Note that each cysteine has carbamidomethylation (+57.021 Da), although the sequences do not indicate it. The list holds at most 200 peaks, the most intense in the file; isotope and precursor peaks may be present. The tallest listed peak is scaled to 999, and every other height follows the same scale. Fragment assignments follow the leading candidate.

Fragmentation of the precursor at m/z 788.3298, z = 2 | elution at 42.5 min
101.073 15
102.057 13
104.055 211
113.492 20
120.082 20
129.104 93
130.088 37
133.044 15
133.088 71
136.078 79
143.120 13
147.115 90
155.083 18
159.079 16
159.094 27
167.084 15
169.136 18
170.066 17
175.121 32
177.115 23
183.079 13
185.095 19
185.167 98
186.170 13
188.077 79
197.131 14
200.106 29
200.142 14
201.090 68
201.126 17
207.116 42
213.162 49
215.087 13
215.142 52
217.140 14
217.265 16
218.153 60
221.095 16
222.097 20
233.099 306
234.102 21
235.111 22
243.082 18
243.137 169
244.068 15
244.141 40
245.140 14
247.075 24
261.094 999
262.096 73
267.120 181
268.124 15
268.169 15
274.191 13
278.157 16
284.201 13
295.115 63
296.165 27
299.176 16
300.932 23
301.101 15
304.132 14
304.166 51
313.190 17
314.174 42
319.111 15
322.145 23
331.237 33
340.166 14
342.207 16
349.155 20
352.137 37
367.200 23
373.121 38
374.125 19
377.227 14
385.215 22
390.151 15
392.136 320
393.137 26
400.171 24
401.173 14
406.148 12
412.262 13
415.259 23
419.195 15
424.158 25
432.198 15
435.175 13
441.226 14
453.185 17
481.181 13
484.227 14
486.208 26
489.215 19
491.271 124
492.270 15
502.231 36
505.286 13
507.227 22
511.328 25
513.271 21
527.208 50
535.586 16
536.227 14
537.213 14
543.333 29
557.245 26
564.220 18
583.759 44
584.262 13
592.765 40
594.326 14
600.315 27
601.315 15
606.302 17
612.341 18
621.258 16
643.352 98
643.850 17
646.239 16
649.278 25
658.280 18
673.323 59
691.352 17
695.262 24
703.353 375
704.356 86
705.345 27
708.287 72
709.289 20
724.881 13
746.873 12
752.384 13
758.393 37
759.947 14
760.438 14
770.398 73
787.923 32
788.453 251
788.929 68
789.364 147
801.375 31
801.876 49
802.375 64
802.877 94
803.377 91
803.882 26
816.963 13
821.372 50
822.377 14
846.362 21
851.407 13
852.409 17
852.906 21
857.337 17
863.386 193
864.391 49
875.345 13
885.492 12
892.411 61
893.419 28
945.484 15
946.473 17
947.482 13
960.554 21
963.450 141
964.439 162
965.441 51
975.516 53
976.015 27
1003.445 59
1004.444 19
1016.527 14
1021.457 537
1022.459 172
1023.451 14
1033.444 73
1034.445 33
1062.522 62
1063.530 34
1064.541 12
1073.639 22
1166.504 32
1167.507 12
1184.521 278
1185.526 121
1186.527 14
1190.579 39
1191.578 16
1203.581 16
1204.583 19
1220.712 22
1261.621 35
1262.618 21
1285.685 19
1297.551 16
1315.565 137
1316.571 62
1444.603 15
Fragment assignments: 147.115 = y1 +K, 218.153 = y2 +A, 331.237 = y3 +L, 491.271 = y4 +C, 606.302 = y5 +D, 703.353 = y6 +P, 863.386 = y7 +C, 432.198 = y7^2, 964.439 = y8 +T, 1021.457 = y9 +G, 1184.521 = y10 +Y, 592.765 = y10^2, 1315.565 = y11 +M, 658.280 = y11^2, 1444.603 = y12 +E, 261.094 = b2 +ME, 392.136 = b3 +M, 129.104 = y1-18, 130.088 = y1-17, 200.142 = y2-18, 201.126 = y2-17, 846.362 = y7-17, 1003.445 = y9-18, 502.231 = y9-18^2, 1166.504 = y10-18, 583.759 = y10-18^2, 1297.551 = y11-18, 649.278 = y11-18^2, 243.082 = b2-18, 695.262 = b6-18, 233.099 = a2, 159.079 = int GT, 221.095 = int YG, 267.120 = int MY-28, 295.115 = int MY, 301.101 = int GTC-18, 304.132 = int YGT-18, 319.111 = int GTC, 322.145 = int YGT, 352.137 = int MYG, 373.121 = int CPD, 406.148 = int EMY-18, 424.158 = int EMY, 453.185 = int MYGT, 481.181 = int EMYG, 486.208 = int PDCL, 557.245 = int PDCLA, 102.057 = E immonium, 104.055 = M immonium, 133.044 = C(cam) immonium, 136.078 = Y immonium, 234.102 = a2 iso1, 262.096 = b2 iso1, 268.124 = int MY-28 iso1, 374.125 = int CPD iso1, 393.137 = b3 iso1, 492.270 = y4 iso1, 584.262 = y10-18^2 iso1, 704.356 = y6 iso1, 864.391 = y7 iso1, 965.441 = y8 iso1, 1004.444 = y9-18 iso1, 1022.459 = y9 iso1, 1167.507 = y10-18 iso1, 1185.526 = y10 iso1, 1186.527 = y10 iso2, 1316.571 = y11 iso1
First choice: MEMYGTCPDCLAK [99%]
Elemental formula: C64H102N16O22S4
Calculated monoisotopic mass: 1574.6237 Da
Error: +13.5 ppm
Intensity explained: 57%
Backbone bonds with an ion: 12 of 12
Source protein: Fur family transcriptional regulator (RAK27_08055, A0AAW9JSL5)
Species: Carnobacterium maltaromaticum
Order not fixed by the main ion series: none
Apparently also in the isolation window: EAIAQVAAISSDDER, 2+, precursor 787.90. Ions: 175.121 = y1, 201.090 = b2, 304.166 = y2, 314.174 = b3, 385.215 = b4, 419.195 = y3, 513.271 = b5, 612.341 = b6, 621.258 = y5, 708.287 = y6, 821.372 = y7, 892.411 = y8, 963.450 = y9, 1062.522 = y10, 1190.579 = y11, 1261.621 = y12

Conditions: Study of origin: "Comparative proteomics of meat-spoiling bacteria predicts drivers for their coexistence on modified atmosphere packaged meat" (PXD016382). Sample conditions: material: bacterial cells; medium: meat simulation medium; time: exponential growth phase. Cleavage enzyme: trypsin. Fragmentation was carried out by HCD, with Q Exactive HF-X as the instrument.